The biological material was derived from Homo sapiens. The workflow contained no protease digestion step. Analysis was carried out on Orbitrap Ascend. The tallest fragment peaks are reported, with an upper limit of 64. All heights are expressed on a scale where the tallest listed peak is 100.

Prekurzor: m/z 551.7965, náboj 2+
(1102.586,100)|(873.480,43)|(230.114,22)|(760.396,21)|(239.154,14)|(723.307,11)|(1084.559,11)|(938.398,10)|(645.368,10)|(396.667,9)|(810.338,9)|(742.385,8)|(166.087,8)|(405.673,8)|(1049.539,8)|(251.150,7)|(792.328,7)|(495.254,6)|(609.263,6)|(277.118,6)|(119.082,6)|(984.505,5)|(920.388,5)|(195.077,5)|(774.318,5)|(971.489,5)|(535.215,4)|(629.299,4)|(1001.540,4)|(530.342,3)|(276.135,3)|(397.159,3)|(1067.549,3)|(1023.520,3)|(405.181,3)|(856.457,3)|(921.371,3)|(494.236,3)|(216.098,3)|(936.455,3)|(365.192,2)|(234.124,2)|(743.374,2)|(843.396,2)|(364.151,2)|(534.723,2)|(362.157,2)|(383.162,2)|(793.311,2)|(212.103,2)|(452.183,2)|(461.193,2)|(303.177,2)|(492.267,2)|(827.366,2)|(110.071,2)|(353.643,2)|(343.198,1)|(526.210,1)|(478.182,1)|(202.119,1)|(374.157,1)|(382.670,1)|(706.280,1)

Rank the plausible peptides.
- TQIDDRNKL: 99%

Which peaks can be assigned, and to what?
202.119 a2+
212.103 b2-H2O+
230.114 b2+
343.198 b3+
492.267 y8-H2O++
530.342 y4+
645.368 y5+
742.385 y6-H2O+
743.374 y6-NH3+
760.396 y6+
843.396 b7+
856.457 y7-NH3+
873.480 y7+
971.489 b8+
984.505 y8-NH3+
1001.540 y8+
1102.586 precursor+
Probable co-eluting peptide: IHNEDNSQF/2 at m/z 552.24, with y1+ 166.087, b2+ 251.150, b3+ 365.192, b4+ 494.236, b5+ 609.263, b6+ 723.307, b7+ 810.338, b8+ 938.398